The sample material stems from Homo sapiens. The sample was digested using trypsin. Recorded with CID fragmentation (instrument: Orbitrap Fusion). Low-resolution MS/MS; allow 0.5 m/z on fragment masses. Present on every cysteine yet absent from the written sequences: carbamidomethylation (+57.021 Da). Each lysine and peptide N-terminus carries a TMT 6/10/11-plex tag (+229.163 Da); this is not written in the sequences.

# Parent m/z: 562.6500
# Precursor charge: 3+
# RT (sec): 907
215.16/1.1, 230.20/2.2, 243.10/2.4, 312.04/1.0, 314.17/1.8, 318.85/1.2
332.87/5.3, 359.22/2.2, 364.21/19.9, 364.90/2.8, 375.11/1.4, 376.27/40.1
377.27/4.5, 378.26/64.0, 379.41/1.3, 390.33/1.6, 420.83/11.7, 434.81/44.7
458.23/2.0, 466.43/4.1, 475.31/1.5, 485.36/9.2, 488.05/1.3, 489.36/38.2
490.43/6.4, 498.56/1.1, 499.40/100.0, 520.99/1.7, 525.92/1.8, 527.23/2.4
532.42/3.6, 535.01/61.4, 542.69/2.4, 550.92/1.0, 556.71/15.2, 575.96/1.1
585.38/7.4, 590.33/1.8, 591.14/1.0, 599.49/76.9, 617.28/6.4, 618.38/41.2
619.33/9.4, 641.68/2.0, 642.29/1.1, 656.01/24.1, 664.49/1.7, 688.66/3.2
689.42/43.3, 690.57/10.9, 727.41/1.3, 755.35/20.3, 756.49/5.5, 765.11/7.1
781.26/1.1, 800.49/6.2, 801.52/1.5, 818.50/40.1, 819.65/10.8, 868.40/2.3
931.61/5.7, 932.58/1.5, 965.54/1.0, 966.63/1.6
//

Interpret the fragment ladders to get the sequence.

At charge 3+, a precursor m/z of 562.6500 gives a neutral mass of 1684.928 Da.

y series read C-terminus first; origin at water plus a proton (19.018):
y1 376.27: +357.25 = K(+229.16)
y2 489.36: +113.09 = L/I
y3 618.38: +129.02 = E
y4 689.42: +71.04 = A
y5 818.50: +129.08 = E
y6 931.61: +113.11 = L/I
From the end of the y ladder to the whole peptide (MH+): 754.33 = residues left unassigned

Series: b; read from: N-terminus; start: a proton (1.007):
b1 359.22: +358.21 = E with the terminal +229.16
b? 755.35: +396.13 = residues left unassigned
b? 868.40: +113.05 = L/I

These singly charged ions give only part of the sequence: E{396.13}LEAELK. Mass does not tell L from I, so L stands for either.

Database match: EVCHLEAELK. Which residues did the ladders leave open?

The gap of 396.13 is VC(+57.02)H, calculated 396.158.
The peptide's calculated mass is 1684.922 Da.

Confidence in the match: 99%
Fragment ions: 359.22 (b1); 376.27 (y1); 377.27 (y1 isotope); 378.26 (b4++); 434.81 (b5++); 466.43 (y6++); 489.36 (y2); 490.43 (y2 isotope); 499.40 (b6++); 535.01 (y7++ or b7++); 556.71 (precursor-H2O+++); 599.49 (b8++); 618.38 (y3); 619.33 (y3 isotope); 656.01 (b9++); 689.42 (y4); 690.57 (y4 isotope); 755.35 (b4); 756.49 (b4 isotope); 800.49 (y5-H2O); 801.52 (y5-H2O isotope); 818.50 (y5); 819.65 (y5 isotope); 868.40 (b5); 931.61 (y6); 932.58 (y6 isotope)